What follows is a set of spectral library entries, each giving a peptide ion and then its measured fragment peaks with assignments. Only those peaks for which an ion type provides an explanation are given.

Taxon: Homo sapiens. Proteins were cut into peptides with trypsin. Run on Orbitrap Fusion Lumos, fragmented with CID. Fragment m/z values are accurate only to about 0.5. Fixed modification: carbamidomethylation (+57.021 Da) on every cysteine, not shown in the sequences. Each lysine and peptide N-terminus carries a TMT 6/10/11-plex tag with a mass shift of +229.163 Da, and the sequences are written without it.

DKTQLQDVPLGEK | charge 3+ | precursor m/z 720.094
MZ: 345.3 relInt: 2.8 ion: b1+
MZ: 376.3 relInt: 7.0 ion: y1+
MZ: 386.9 relInt: 5.2 ion: y5++
MZ: 466.4 relInt: 2.3 ion: b4++
MZ: 505.4 relInt: 2.5 ion: y2+
MZ: 522.8 relInt: 7.5 ion: b5++
MZ: 562.4 relInt: 10.8 ion: y3+
MZ: 563.3 relInt: 2.7 ion: y3+ 13C
MZ: 587.1 relInt: 13.3 ion: b6++
MZ: 644.5 relInt: 100.0 ion: b7++
MZ: 675.4 relInt: 3.6 ion: y4+
MZ: 694.1 relInt: 96.7 ion: b8++
MZ: 742.7 relInt: 5.0 ion: b9++
MZ: 754.5 relInt: 2.4 ion: y5-H2O+
MZ: 772.5 relInt: 59.4 ion: y5+
MZ: 773.5 relInt: 27.4 ion: y5+ 13C
MZ: 871.6 relInt: 15.3 ion: y6+
MZ: 872.6 relInt: 5.8 ion: y6+ 13C
MZ: 892.3 relInt: 4.2 ion: b12++
MZ: 907.7 relInt: 8.8 ion: y12++
MZ: 986.6 relInt: 4.6 ion: y7+
MZ: 987.6 relInt: 2.8 ion: y7+ 13C
MZ: 1044.7 relInt: 2.7 ion: b5+
MZ: 1287.7 relInt: 2.1 ion: b7+
MZ: 1386.8 relInt: 2.8 ion: b8+
Posterior probability: 99%